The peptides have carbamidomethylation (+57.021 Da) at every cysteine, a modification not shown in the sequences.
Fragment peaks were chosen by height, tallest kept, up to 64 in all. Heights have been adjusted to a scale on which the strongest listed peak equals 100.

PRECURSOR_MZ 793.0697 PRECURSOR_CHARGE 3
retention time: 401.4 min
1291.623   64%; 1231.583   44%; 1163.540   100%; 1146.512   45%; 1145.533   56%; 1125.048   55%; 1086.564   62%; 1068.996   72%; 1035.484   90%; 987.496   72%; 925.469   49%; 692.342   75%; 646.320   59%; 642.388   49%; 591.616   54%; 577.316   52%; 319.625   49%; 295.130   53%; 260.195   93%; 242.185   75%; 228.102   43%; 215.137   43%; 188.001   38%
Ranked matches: {"KLSAEISEEVKQEVDDWMLK": "99%"}
Elemental formula: C104H169N25O36S | Matched intensity: 68% | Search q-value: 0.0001 | Precursor neutral mass: 2376.187 Da | Order taken from the database: S3-I6, S7-E9, E13-D15, W17-M18, L19-K20
Fragment ions: y2 = 260.195; y4 = 577.316; y5 = 692.342; y8 = 1035.484; y9 = 1163.540; y10 = 1291.623; y10 2+ = 646.320; y19 2+ = 1125.048; b2 = 242.185; b6 = 642.388; b9 = 987.496; b10 = 1086.564; y9-H2O = 1145.533; y9-NH3 = 1146.512

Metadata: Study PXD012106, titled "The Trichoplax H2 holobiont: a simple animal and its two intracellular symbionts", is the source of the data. Material from Trichoplax sp. H2 was analysed. The sample: material: whole animals. Digestion: trypsin. MS2 spectra: HCD, acquired on Q Exactive.